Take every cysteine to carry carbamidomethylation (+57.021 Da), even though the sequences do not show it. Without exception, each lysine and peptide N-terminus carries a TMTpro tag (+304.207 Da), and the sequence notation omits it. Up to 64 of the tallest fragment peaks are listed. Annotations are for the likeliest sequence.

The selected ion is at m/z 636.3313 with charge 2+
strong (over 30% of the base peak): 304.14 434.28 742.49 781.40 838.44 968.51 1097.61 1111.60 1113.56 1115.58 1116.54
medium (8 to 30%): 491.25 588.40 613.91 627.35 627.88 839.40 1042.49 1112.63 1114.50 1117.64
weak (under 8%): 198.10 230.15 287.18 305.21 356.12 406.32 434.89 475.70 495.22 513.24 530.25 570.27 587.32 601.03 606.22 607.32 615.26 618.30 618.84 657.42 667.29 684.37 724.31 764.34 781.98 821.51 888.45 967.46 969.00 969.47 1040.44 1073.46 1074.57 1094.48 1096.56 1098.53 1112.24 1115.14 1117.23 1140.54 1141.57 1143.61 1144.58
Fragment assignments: 304.14: y(2) +ER, 530.25: y(4) +PE, 587.32: y(5) +G, 684.37: y(6) +P, 781.40: y(7) +P, 838.44: y(8) +G, 434.28: b(1) +E, 491.25: b(2) +G, 588.40: b(3) +P, 742.49: b(5) +PG, 968.51: b(7) +PE, 1097.61: b(8) +E, 287.18: y(2)-NH3, 513.24: y(4)-NH3, 764.34: y(7)-NH3, 821.51: b(6)-H2O, 406.32: a(1), 657.42: a(4), 627.35: prec-H2O^2, 1098.53: b(8) M+1
Possible sequences:
- EGPPGPEER: secure
Elemental formula: C48[13C]7H87N13[15N]2O19
Monoisotopic mass: 1270.6478 Da
Precursor error: +0.2 ppm
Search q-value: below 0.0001
From protein: Multidrug resistance protein B (KY5_6679, A0A291QJJ1)
Observed mass: 1270.648 Da
Order not shown by the fragments: P6-E7

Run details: Sample source (organism): Streptomyces formicae. Sample conditions: material: whole-cell biomass; medium: SFM agar; time: 5 days growth. Enzyme: trypsin. Data were collected with CID fragmentation on Orbitrap Eclipse. Expect fragment mass errors of up to 0.5 m/z.